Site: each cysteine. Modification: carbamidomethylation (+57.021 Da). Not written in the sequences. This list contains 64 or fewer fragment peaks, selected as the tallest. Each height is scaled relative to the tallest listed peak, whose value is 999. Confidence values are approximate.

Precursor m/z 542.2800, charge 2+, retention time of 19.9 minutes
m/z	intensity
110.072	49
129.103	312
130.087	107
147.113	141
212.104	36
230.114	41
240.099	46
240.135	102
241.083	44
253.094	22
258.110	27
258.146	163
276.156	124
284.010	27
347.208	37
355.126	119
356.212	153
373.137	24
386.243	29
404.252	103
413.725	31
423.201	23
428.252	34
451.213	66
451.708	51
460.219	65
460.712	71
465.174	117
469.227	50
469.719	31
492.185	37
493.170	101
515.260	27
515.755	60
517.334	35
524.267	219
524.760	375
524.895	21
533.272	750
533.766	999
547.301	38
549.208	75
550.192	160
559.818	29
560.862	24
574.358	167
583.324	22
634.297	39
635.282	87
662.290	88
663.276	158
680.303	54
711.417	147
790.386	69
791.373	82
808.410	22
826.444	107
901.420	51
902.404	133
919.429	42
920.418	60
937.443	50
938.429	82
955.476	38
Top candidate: QEDHGIKEK
Probability: 99%
Precursor mass error: +9.0 ppm
Matched intensity: 75%
Bond coverage: 7 of 8
Order taken from the database: Q1-E2
Annotation: 110.072 (H immonium), 129.103 (y1-H2O), 130.087 (y1-NH3), 147.113 (y1), 230.114 (a2), 240.099 (b2-H2O), 241.083 (b2-NH3), 253.094 (int. DH), 258.110 (b2), 258.146 (y2-H2O), 276.156 (y2), 347.208 (y6-H2O^2), 355.126 (b3-H2O), 356.212 (y6^2), 373.137 (b3), 386.243 (y3-H2O), 404.252 (y3), 413.725 (y7^2), 423.201 (int. DHGI), 428.252 (int. GIKE), 460.219 (b8-H2O^2), 460.712 (b8-NH3^2), 469.227 (b8^2), 492.185 (b4-H2O), 493.170 (b4-NH3), 517.334 (y4), 533.272 (precursor-H2O^2), 533.766 (precursor-NH3^2), 549.208 (b5-H2O), 550.192 (b5-NH3), 574.358 (y5), 662.290 (b6-H2O), 663.276 (b6-NH3), 680.303 (b6), 711.417 (y6), 790.386 (b7-H2O), 791.373 (b7-NH3), 826.444 (y7), 919.429 (b8-H2O), 920.418 (b8-NH3), 937.443 (b8)

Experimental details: In terms of species, the sample is from Homo sapiens. The protease here was trypsin. The spectra were recorded with HCD fragmentation.